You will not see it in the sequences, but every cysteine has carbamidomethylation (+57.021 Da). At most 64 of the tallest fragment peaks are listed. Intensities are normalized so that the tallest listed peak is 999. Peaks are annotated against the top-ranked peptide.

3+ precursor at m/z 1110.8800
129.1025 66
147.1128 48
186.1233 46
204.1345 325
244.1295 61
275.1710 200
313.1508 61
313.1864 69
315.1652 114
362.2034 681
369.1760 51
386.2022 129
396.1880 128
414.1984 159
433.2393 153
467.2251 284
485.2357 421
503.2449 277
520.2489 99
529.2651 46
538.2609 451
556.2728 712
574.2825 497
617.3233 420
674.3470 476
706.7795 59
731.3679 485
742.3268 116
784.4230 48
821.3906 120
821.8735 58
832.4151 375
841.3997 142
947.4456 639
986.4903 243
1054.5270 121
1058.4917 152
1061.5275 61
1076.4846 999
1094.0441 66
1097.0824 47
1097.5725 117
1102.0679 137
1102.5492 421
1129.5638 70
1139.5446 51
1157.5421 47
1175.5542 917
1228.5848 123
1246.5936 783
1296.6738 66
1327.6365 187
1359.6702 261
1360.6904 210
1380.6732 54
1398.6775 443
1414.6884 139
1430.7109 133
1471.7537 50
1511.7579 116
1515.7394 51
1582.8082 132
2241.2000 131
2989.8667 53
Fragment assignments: 147.1128 y1 +K | 204.1345 y2 +G | 275.1710 y3 +A | 362.2034 y4 +S | 433.2393 y5 +A | 617.3233 y7 +PS | 674.3470 y8 +G | 731.3679 y9 +G | 832.4151 y10 +T | 947.4456 y11 +D | 1076.4846 y12 +E | 1175.5542 y13 +V | 1246.5936 y14 +A | 1359.6702 y15 +L | 1430.7109 y16 +A | 244.1295 b3 +TAA | 503.2449 b6 +STA | 574.2825 b7 +A | 784.4230 b9 +PL | 129.1025 y1-H2O | 186.1233 y2-H2O | 1157.5421 y13-H2O | 1228.5848 y14-H2O | 313.1508 b4-H2O | 414.1984 b5-H2O | 485.2357 b6-H2O | 556.2728 b7-H2O | 313.1864 int(LQA) | 386.2022 int(SGLQ)
Likeliest peptide: TAASTAAPLSEEGEVTSGLQALAVEDTGGPSASAGK
ID confidence: confident, 99%
Modified residues: none
Theoretical neutral mass: 3329.6111 Da
Error: +2.1 ppm
Explained intensity: 67%
Bonds covered: 19 of 35
Protein match: PAXIP1-associated glutamate-rich protein 1 (PAGR1, Q9BTK6)
Residues: 10-45
Taxon: Homo sapiens
Measured neutral mass: 3329.618 Da
Stretches of unproven order: T1-A3, S4-A6, P8-L9, S10-Q20, P30-S31

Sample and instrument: This sample is of Homo sapiens origin. Fragmentation by HCD.